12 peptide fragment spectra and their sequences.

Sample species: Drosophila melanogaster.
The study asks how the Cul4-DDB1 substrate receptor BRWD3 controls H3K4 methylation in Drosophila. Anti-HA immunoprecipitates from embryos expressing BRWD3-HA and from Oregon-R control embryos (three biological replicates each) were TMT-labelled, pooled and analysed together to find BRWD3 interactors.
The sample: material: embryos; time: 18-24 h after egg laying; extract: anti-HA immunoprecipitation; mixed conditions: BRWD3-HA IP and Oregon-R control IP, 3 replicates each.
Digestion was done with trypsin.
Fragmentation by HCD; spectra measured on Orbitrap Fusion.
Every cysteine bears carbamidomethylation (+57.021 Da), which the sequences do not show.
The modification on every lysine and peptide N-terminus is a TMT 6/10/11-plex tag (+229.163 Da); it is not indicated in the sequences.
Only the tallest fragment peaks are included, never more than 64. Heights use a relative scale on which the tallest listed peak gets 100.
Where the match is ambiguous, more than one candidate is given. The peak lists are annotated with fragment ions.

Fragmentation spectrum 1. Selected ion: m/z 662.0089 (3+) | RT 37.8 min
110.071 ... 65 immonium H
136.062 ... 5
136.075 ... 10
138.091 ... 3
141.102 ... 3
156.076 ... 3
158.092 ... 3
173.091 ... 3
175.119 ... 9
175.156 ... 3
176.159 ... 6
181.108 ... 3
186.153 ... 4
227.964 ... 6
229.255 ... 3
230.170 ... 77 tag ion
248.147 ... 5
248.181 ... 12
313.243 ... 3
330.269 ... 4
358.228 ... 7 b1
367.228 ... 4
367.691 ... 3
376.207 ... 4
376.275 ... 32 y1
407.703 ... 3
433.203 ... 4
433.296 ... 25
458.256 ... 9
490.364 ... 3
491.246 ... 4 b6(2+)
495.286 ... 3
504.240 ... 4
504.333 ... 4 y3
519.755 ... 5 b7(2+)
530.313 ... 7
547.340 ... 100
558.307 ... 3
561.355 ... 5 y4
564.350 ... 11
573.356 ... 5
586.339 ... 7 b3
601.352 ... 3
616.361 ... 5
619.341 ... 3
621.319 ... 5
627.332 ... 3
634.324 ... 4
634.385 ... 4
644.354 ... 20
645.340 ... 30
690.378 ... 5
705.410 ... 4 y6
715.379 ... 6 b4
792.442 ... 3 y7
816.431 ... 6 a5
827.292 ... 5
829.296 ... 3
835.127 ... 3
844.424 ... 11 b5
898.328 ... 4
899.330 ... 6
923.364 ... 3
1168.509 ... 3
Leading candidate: QLDEEHGGPSGSGGAK
Reliability: very strong

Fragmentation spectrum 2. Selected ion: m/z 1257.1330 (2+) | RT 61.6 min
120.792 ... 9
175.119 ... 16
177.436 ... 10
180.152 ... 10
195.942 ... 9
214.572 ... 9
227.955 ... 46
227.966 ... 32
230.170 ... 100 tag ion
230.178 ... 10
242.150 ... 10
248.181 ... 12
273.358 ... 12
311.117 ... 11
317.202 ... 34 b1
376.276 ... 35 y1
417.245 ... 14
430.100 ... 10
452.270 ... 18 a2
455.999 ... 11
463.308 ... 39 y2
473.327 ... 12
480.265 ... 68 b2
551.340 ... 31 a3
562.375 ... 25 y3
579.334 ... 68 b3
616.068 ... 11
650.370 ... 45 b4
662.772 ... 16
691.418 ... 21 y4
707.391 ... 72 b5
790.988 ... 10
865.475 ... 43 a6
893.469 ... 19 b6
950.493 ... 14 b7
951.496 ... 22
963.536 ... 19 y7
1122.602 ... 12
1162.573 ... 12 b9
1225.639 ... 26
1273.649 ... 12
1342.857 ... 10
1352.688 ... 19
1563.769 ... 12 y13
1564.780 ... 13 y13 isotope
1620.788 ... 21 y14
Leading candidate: SYVAGWGPDETGTGNTEVSK
Reliability: very strong

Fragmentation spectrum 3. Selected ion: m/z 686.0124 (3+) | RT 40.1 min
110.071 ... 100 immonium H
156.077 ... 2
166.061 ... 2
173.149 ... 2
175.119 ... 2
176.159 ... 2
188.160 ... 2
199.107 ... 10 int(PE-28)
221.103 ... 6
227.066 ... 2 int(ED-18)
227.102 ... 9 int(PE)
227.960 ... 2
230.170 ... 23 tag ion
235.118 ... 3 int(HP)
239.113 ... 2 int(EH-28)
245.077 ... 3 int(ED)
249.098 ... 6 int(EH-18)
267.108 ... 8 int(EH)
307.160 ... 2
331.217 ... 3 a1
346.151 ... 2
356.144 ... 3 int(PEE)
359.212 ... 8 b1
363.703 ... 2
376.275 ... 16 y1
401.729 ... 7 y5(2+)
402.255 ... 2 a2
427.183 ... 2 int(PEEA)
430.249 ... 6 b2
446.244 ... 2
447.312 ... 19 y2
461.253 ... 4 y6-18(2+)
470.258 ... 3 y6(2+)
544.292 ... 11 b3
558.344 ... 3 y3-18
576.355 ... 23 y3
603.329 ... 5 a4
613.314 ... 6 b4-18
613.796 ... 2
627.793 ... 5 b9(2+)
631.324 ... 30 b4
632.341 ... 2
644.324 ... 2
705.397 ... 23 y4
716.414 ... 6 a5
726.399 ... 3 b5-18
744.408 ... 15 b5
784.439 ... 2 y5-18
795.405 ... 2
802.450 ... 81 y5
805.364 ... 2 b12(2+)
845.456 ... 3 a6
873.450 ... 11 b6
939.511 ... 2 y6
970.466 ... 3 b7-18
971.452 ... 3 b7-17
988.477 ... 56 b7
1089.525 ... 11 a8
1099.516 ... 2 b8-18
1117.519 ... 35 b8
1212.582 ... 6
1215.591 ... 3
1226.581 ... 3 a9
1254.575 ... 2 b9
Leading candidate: EANSIEDEHPEEAK
Reliability: very strong

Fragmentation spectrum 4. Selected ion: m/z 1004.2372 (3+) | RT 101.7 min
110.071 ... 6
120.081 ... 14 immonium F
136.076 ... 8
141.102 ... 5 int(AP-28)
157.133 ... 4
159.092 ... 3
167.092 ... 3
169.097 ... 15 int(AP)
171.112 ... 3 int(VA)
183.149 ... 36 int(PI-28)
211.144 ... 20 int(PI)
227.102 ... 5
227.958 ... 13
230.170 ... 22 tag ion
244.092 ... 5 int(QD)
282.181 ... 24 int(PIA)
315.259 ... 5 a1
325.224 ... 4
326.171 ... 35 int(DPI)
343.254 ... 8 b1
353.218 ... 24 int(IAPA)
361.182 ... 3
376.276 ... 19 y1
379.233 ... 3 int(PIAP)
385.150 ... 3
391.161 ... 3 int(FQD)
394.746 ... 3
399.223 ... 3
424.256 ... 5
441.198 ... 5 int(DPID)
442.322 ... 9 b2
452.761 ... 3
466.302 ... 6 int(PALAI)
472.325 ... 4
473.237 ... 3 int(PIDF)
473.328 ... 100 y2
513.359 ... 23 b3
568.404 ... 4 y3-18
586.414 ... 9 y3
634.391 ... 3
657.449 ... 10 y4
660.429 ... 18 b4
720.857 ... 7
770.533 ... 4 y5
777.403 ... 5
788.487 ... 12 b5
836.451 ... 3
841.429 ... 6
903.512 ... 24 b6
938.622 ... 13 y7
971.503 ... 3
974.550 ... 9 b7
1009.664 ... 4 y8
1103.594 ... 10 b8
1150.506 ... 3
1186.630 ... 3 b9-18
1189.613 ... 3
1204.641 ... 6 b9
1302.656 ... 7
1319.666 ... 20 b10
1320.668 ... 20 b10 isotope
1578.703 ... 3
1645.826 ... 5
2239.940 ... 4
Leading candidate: IVAFQDAETDPIDFPIAPALAIPK
Reliability: very strong

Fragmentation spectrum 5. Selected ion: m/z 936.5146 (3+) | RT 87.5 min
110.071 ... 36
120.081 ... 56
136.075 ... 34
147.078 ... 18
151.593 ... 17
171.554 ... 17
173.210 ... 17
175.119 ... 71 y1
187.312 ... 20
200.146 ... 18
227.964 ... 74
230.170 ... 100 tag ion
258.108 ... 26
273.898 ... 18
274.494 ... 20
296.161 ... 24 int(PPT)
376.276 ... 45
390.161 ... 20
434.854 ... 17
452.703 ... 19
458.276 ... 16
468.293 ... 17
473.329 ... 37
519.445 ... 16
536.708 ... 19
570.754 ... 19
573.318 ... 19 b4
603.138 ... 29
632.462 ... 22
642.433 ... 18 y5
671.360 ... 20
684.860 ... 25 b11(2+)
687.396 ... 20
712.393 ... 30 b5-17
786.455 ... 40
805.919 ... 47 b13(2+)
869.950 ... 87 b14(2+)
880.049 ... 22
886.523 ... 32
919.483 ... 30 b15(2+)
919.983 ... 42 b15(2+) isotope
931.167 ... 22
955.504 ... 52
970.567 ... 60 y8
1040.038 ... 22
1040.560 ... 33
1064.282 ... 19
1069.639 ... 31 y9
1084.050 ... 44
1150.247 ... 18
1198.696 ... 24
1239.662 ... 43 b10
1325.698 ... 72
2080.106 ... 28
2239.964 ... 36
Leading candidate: TGGQRPPTQSELEQVAQELLLQR
Reliability: strong

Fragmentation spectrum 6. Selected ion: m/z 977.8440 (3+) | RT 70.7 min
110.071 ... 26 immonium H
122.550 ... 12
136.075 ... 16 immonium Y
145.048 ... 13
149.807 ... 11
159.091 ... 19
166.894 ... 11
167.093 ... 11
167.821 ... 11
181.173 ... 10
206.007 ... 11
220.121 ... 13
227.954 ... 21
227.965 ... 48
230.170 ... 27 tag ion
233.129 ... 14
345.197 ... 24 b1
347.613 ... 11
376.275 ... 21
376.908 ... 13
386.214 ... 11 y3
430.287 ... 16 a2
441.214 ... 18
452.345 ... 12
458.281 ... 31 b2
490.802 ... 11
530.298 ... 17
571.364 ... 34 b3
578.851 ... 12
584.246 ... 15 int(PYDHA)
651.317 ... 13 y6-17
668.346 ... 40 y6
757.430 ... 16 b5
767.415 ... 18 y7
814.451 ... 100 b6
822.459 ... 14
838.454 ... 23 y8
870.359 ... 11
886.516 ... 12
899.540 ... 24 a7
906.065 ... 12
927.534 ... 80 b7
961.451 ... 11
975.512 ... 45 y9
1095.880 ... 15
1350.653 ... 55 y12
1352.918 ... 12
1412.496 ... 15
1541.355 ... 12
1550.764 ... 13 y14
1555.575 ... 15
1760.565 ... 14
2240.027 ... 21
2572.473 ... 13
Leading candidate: DIIGEGLPPPYTVPYDHAVPANPNR
Reliability: very strong

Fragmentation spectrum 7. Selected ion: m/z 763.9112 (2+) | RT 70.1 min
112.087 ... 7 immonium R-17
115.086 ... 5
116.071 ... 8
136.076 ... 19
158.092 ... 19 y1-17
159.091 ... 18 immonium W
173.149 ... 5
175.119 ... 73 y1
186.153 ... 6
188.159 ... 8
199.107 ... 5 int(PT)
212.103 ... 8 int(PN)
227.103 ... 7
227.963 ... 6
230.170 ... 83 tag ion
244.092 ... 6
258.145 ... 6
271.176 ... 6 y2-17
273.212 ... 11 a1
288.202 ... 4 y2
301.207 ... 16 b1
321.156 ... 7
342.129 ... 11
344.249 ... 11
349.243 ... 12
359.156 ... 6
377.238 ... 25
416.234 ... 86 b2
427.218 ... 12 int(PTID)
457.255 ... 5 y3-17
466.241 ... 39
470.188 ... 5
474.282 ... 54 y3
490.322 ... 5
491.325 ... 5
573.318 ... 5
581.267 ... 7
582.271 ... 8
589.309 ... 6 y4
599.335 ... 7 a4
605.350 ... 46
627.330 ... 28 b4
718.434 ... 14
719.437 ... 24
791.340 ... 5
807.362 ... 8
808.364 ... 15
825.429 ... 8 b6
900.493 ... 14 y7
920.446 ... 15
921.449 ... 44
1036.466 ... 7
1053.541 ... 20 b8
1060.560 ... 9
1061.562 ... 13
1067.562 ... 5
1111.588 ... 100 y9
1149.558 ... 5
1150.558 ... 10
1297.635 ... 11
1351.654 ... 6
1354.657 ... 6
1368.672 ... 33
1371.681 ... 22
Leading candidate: ADPNPTIDWLR
Reliability: very strong

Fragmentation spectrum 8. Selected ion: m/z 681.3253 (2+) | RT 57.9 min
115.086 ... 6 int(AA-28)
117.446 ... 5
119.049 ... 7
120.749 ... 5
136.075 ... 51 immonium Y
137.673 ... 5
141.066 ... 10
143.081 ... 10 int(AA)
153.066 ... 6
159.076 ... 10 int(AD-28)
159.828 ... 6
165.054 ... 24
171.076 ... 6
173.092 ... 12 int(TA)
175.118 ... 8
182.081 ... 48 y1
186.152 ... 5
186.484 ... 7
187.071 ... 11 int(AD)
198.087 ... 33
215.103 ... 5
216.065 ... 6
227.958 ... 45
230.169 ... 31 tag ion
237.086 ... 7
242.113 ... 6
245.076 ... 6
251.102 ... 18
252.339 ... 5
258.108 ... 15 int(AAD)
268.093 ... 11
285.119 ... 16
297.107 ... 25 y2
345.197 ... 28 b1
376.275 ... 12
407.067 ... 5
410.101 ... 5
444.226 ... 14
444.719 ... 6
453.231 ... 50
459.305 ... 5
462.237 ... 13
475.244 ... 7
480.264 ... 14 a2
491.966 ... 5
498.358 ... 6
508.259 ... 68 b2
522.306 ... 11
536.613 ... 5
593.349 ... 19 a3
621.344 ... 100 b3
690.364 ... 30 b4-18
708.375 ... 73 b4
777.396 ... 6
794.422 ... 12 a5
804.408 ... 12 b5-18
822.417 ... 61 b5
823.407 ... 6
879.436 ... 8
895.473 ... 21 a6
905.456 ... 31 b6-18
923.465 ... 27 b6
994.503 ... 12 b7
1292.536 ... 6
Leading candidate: DYLSNTAADY
Reliability: very strong

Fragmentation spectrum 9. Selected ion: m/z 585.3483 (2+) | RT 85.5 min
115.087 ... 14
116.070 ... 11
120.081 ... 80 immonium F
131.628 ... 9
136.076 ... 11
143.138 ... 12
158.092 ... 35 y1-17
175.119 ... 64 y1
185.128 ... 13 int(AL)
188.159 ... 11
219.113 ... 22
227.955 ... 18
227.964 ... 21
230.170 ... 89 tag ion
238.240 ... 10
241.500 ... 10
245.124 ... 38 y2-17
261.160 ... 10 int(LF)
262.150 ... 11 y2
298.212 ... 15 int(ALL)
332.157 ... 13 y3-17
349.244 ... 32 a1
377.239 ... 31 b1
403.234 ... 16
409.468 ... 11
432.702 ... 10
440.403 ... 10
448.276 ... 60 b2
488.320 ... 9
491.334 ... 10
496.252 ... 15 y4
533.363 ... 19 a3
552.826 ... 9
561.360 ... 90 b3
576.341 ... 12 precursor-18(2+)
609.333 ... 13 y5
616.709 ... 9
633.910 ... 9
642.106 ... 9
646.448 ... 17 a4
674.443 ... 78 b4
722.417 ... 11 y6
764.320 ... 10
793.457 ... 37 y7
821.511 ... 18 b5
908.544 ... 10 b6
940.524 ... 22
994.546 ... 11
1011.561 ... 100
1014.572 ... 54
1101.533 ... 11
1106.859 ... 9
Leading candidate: FALLFSSR
Reliability: very strong

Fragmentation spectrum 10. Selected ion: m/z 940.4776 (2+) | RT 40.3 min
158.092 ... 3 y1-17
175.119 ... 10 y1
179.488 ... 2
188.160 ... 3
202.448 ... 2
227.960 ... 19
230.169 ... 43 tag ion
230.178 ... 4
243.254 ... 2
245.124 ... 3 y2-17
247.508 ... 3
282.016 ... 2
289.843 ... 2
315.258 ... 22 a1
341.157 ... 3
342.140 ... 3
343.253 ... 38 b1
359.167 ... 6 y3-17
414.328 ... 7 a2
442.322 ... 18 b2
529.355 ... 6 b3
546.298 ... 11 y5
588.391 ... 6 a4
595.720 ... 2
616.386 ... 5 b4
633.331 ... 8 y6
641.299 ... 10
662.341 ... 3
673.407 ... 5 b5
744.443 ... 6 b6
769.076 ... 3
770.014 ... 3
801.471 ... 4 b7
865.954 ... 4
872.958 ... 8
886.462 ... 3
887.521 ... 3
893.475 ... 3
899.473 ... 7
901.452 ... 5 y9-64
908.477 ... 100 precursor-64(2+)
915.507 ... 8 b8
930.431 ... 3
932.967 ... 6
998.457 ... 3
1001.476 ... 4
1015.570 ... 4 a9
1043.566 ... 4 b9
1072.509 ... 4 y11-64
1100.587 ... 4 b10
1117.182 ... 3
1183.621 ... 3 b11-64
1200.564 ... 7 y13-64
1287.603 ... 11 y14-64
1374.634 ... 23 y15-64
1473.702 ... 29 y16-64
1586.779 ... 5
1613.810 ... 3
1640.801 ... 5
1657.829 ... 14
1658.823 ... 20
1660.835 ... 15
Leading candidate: IVSSGAGNQGM(+15.99)SAVNSR
Reliability: very strong

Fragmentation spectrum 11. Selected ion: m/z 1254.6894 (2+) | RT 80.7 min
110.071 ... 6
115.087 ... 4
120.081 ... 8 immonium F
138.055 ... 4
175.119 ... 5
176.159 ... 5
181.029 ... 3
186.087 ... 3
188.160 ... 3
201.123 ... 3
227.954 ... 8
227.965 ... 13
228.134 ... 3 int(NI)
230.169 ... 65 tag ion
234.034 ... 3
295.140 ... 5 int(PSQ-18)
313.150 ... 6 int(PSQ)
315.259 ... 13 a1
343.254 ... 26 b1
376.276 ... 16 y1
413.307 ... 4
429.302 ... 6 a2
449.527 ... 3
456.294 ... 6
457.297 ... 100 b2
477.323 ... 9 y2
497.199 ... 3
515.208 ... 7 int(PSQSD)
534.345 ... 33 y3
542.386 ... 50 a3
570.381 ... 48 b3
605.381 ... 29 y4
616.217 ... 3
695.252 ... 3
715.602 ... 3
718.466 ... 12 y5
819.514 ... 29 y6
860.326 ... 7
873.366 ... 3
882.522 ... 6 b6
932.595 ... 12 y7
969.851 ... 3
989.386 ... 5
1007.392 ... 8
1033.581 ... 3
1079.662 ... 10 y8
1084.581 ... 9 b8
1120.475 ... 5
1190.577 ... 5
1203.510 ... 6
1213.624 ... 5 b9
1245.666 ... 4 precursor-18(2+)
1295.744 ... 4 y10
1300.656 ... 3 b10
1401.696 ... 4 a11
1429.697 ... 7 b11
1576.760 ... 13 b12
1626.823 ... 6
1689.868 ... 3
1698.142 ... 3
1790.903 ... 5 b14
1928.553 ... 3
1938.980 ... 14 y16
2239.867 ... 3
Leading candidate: INIPSQSDESEFITIAGTK
Reliability: very strong

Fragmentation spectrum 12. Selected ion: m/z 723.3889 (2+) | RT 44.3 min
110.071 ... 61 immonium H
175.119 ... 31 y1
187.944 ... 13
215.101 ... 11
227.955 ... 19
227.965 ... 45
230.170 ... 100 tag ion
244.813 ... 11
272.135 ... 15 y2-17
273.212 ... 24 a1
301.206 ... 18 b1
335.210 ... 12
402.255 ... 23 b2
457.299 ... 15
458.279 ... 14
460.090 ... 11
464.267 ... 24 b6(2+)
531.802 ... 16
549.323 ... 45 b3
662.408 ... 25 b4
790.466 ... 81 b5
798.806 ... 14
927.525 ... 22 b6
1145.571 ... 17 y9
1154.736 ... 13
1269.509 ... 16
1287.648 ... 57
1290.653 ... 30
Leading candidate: ATFLQHETNR
Reliability: very strong